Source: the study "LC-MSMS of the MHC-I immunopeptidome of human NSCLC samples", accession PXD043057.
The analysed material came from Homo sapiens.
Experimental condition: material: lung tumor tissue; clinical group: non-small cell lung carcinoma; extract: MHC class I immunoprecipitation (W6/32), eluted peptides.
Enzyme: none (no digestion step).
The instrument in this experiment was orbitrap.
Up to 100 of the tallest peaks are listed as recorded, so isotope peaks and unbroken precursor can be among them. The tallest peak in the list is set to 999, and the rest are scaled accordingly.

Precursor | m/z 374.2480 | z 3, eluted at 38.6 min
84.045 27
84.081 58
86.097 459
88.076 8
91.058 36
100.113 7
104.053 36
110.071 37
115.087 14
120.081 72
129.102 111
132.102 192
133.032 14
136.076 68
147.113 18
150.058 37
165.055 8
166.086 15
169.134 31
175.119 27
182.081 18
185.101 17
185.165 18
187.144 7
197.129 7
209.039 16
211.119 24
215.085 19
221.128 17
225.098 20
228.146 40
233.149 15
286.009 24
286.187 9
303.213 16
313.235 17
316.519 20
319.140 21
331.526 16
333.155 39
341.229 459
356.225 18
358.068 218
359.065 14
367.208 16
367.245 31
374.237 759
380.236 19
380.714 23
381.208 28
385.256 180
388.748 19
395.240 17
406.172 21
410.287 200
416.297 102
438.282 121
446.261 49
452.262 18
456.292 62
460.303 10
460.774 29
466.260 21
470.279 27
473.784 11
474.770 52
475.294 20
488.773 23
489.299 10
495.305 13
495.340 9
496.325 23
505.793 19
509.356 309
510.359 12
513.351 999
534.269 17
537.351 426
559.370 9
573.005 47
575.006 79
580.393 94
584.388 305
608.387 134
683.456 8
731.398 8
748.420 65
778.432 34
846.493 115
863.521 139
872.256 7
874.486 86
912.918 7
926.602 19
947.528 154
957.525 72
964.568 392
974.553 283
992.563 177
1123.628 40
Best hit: ARLPVAPLRK 99%
Modifications: none | Chemical formula: C51H93N17O11 | Matched intensity: 48% | Bonds covered: 8 of 9 | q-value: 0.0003 | Source protein: Complement C1s subcomponent (C1S, P09871) | Measured neutral mass: 1119.722 Da | Residues whose order the peaks leave open: A1-R2
Marked peaks: 147.113 -> y_1 | 303.213 -> y_2 | 416.297 -> y_3 | 513.351 -> y_4 | 584.388 -> y_5 | 683.456 -> y_6 | 228.146 -> b_2 | 341.229 -> b_3 | 438.282 -> b_4 | 537.351 -> b_5 | 608.387 -> b_6 | 129.102 -> y_1-18 | 286.187 -> y_2-17 | 495.340 -> y_4-18 | 496.325 -> y_4-17 | 211.119 -> b_2-17 | 313.235 -> a_3 | 410.287 -> a_4 | 509.356 -> a_5 | 580.393 -> a_6 | 169.134 -> internal PV-28 | 197.129 -> internal PV | 367.245 -> internal RLP | 84.081 -> imm K-17 | 86.097 -> imm L/I | 510.359 -> a_5 isotope